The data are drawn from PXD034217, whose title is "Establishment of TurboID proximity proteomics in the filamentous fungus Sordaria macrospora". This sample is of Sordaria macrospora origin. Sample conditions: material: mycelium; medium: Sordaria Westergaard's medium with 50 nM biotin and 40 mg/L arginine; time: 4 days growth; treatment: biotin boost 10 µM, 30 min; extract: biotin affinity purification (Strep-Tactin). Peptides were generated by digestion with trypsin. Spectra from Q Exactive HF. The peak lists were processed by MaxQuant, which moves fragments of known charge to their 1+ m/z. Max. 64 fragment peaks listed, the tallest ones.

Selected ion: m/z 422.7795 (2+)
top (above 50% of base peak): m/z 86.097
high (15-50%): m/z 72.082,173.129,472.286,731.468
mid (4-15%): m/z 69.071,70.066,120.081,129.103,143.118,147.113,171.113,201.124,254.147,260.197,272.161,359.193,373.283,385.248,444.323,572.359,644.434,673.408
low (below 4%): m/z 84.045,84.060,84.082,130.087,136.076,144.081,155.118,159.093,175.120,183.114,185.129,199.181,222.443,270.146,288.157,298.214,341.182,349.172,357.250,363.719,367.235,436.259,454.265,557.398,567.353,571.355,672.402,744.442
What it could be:
- ISSLALLK - 99%
Mods: none
Chemical formula: C39H73N9O11
Precursor error: +1.8 ppm
Intensity explained: 74%
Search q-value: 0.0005
Neutral mass: 843.544 Da
Specificity: one end was not made by the enzyme
Order taken from the database: none
Fragment assignments:
84.082,immonium K-NH3
86.097,immonium L/I
129.103,y1-H2O
130.087,y1-NH3
147.113,y1
173.129,a2
183.114,b2-H2O
185.129,int. LA
201.124,b2
260.197,y2
270.146,b3-H2O
272.161,int. SLA
288.157,b3
298.214,int. LAL
359.193,int. SSLA
373.283,y3
385.248,int. SLAL
444.323,y4
454.265,b5-H2O
472.286,b5
557.398,y5
567.353,b6-H2O
644.434,y6
731.468,y7